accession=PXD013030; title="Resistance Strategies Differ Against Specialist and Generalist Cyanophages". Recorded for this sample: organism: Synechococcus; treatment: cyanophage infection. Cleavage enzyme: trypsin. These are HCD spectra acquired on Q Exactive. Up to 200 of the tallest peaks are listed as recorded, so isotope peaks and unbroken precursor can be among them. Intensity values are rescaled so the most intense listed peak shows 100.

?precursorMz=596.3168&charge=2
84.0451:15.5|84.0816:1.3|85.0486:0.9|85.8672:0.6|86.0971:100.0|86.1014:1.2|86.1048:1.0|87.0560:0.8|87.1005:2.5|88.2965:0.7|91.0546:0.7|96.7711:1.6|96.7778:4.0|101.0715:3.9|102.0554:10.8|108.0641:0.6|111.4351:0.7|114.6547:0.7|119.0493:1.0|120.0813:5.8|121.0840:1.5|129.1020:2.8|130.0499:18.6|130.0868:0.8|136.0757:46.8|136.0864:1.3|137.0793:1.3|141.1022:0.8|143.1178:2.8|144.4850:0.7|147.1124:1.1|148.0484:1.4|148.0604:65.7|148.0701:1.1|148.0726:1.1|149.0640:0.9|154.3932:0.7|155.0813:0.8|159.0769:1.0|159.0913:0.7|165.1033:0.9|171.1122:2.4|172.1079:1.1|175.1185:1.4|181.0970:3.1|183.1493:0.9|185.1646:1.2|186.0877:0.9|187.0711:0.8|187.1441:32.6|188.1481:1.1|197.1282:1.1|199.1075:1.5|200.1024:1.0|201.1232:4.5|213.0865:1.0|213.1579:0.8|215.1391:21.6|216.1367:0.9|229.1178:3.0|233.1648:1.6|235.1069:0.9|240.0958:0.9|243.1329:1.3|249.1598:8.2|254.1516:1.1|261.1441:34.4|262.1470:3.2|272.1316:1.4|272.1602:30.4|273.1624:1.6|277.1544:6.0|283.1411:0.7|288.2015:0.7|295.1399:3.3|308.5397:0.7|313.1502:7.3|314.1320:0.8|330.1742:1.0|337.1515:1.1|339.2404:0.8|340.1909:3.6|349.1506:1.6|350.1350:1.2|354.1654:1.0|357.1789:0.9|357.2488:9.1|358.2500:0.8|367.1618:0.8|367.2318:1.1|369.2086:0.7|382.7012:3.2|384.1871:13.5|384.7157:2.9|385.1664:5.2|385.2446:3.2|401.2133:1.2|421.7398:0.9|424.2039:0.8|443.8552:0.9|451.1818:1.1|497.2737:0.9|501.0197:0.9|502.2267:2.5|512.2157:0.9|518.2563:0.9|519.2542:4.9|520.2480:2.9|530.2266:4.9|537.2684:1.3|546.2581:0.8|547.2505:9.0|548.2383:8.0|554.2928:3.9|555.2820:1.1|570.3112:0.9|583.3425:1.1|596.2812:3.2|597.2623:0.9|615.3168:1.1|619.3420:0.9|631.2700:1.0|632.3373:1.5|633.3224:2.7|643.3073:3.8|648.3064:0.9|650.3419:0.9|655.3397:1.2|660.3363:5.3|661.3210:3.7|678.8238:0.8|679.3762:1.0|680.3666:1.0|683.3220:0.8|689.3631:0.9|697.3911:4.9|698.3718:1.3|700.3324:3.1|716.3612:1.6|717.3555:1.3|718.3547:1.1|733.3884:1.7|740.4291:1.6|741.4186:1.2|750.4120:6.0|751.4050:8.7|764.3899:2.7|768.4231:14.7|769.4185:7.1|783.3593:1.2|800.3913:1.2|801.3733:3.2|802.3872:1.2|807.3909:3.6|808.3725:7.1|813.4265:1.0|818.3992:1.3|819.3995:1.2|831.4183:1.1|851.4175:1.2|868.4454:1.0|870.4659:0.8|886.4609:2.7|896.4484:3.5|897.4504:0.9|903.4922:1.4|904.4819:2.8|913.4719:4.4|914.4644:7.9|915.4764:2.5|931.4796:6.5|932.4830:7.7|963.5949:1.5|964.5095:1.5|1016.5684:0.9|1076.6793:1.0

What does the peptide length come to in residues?
The peptide is 11 residues long.

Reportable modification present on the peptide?
No, none to report.

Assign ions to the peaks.
imm. E-H2O 84.0451
imm. E-H2O isotope 85.0486
imm. L/I 86.0971
imm. N 87.0560
imm. E 102.0554
y1-H2O 130.0499
imm. Y 136.0757
imm. Y isotope 137.0793
internal LG-CO 143.1178
y1 148.0604
y1 isotope 149.0640
internal LG 171.1122
internal PT-H2O 181.0970
internal NA 186.0877
a2 187.1441
a2 isotope 188.1481
b2-H2O 197.1282
internal PT 199.1075
b2 215.1391
internal AY 235.1069
y2-H2O 243.1329
internal YI-CO 249.1598
b3-H2O 254.1516
y2 261.1441
y2 isotope 262.1470
b3 272.1602
b3 isotope 273.1624
internal YI 277.1544
internal PTN-H2O 295.1399
internal PTN 313.1502
internal NAY 349.1506
a4 357.2488
a4 isotope 358.2500
b4-H2O 367.2318
internal PTNA 384.1871
b4 385.2446
y3 424.2039
internal PTNAY 547.2505
b6 583.3425
internal PTNAYI 660.3363
b7-H2O 679.3762
b7-NH3 680.3666
b7 697.3911
a8 740.4291
b8-H2O 750.4120
b8-NH3 751.4050
b8 768.4231
y7 807.3909
a9 903.4922
b9-H2O 913.4719
b9-NH3 914.4644
b9 931.4796
b9 isotope 932.4830

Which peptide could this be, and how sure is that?
TLGLPTNAYIE (prob. 0.99)